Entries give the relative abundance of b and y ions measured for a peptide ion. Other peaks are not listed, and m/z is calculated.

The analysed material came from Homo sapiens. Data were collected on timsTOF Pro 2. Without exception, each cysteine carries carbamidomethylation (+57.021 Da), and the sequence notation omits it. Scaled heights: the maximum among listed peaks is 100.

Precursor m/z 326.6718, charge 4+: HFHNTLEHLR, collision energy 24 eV
268.622/100[b4(2+)] 277.656/28[y4(2+)] 285.135/34[b2] 288.203/50[y2] 319.146/53[b5(2+)] 334.198/90[y5(2+)] 384.722/41[y6(2+)] 422.194/32[b3]
425.262/86[y3] 536.236/22[b4] 554.305/49[y4] 565.281/26[b9(2+)] 637.284/31[b5] 667.389/27[y5] 750.368/26[b6] 768.436/16[y6]
882.479/22[y7]

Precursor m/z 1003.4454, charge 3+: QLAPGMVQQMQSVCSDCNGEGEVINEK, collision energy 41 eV
276.155/65[y2] 390.198/97[y3] 503.282/67[y4] 598.302/68[b6] 602.351/46[y5] 697.370/61[b7] 731.393/42[y6] 788.415/73[y7]
805.825/88[y14(2+)] 825.429/67[b8] 917.457/60[y8] 953.487/84[b9] 962.904/10[y17(2+)] 974.479/54[y9] 1028.424/31[y18(2+)] 1084.528/46[b10]
1088.522/78[y10] 1092.454/57[y19(2+)] 1156.483/100[y20(2+)] 1206.017/81[y21(2+)]

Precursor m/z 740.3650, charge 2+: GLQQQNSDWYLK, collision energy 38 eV
260.197/45[y2] 299.171/9[b3] 423.260/42[y3] 427.230/35[b4] 555.289/58[b5] 609.340/46[y4] 669.331/26[b6] 724.366/33[y5]
756.363/26[b7] 811.398/52[y6] 871.390/7[b8] 925.441/63[y7] 1053.500/100[y8] 1057.470/17[b9] 1181.559/22[y9] 1220.533/20[b10]
1309.617/20[y10] 1333.617/21[b11]

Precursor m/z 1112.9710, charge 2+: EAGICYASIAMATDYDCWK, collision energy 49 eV
333.192/63[y2] 371.193/36[b4] 493.223/24[y3] 531.223/84[b5] 608.250/36[y4] 694.286/33[b6] 765.324/100[b7] 771.313/34[y5]
852.356/64[b8] 886.340/33[y6] 965.440/41[b9] 987.388/42[y7] 1036.477/26[b10] 1058.425/32[y8] 1167.517/72[b11] 1189.465/51[y9]
1238.554/22[b12] 1260.502/57[y10] 1339.602/21[b13] 1373.586/25[y11] 1460.618/41[y12] 1531.656/45[y13]

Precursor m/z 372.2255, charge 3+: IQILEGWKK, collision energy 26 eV
242.150/33[b2] 275.208/36[y2] 355.234/28[b3] 380.721/33[y6(2+)] 461.287/34[y3] 468.318/30[b4] 518.309/35[y4] 597.361/12[b5]
647.351/59[y5] 760.435/100[y6] 873.519/45[y7]

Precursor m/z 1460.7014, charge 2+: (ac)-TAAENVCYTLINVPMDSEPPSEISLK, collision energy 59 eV
286.140/32[b3] 347.229/33[y3] 415.182/25[b4] 460.313/24[y4] 529.225/26[b5] 589.356/47[y5] 628.294/100[b6] 773.440/16[y7]
788.324/46[b7] 870.493/57[y8] 951.388/36[b8] 999.536/21[y9] 1052.435/25[b9] 1086.568/8[y10] 1165.519/30[b10] 1201.595/27[y11]
1278.604/23[b11] 1332.635/18[y12] 1392.646/20[b12] 1429.688/50[y13] 1491.715/26[b13] 1528.756/24[y14] 1642.799/18[y15]

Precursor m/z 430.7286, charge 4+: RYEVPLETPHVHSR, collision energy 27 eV
262.151/10[y2] 320.172/43[b2] 399.210/30[y3] 449.214/99[b3] 498.278/32[y4] 538.286/42[y9(2+)] 548.283/23[b4] 586.812/33[y10(2+)]
635.337/34[y5] 636.346/42[y11(2+)] 645.336/4[b5] 732.390/100[y6] 833.438/32[y7] 887.462/28[b7] 962.480/26[y8] 1075.564/25[y9]

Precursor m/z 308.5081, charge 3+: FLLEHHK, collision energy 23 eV
261.160/29[b2] 284.172/38[y2] 388.724/41[y6(2+)] 421.231/42[y3] 550.273/100[y4] 663.357/42[y5]

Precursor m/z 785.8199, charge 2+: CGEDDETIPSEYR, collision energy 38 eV
218.059/17[b2] 338.182/13[y2] 347.102/39[b3] 462.129/26[b4] 467.225/11[y3] 554.257/6[y4] 577.156/48[b5] 651.310/100[y5]
706.198/13[b6] 764.394/19[y6] 807.246/32[b7] 865.441/21[y7] 920.330/30[b8] 994.484/18[y8] 1017.383/14[b9] 1104.415/11[b10]
1109.511/28[y9] 1224.538/18[y10] 1353.580/10[y11]

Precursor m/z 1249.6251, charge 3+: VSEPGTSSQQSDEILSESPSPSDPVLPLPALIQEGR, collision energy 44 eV
316.150/51[b3] 489.242/29[y4] 547.322/47[y10(2+)] 571.272/27[b6] 602.326/19[y5] 603.864/71[y11(2+)] 658.304/51[b7] 701.924/100[y13(2+)]
715.410/60[y6] 745.336/35[b8] 851.480/66[y16(2+)] 873.395/38[b9] 883.500/64[y8] 943.523/45[y18(2+)] 987.039/56[y19(2+)] 1001.453/27[b10]
1051.560/4[y20(2+)] 1088.485/30[b11] 1093.636/16[y10] 1095.076/42[y21(2+)] 1151.618/47[y22(2+)] 1203.512/26[b12] 1206.720/21[y11] 1402.842/22[y13]
1437.740/42[y27(2+)] 1501.770/29[y28(2+)] 1558.723/9[b15]

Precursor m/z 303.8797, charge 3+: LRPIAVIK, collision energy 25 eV
260.197/38[y2] 270.192/38[b2] 359.265/25[y3] 367.245/39[b3] 430.302/32[y4] 480.329/100[b4] 543.386/26[y5] 551.366/55[b5]
650.435/20[b6]

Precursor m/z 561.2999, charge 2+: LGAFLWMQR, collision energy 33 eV
303.178/24[y2] 389.218/49[b4] 434.218/47[y3] 620.297/100[y4] 688.382/13[b6] 733.381/91[y5] 880.450/62[y6] 947.481/13[b8]
951.487/27[y7] 1008.508/59[y8]

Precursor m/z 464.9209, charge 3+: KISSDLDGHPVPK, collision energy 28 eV
244.166/86[y2] 343.234/64[y3] 416.250/43[b4] 431.743/67[y8(2+)] 440.287/74[y4] 477.238/63[b9(2+)] 489.256/56[y9(2+)] 531.277/73[b5]
532.772/41[y10(2+)] 575.299/54[b11(2+)] 576.288/63[y11(2+)] 577.346/48[y5] 634.367/43[y6] 749.394/100[y7] 759.388/42[b7] 816.410/80[b8]
862.478/54[y8] 953.469/37[b9] 977.505/85[y9] 1064.537/38[y10] 1151.569/46[y11]

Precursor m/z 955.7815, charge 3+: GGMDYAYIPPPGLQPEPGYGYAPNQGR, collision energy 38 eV
571.295/44[y5] 590.281/100[y11(2+)] 703.328/85[y13(2+)] 758.281/82[b7] 862.417/63[y8] 871.365/64[b8] 968.418/51[b9] 997.990/90[y19(2+)]
1065.471/45[b10] 1179.554/35[y11] 1405.650/23[y13]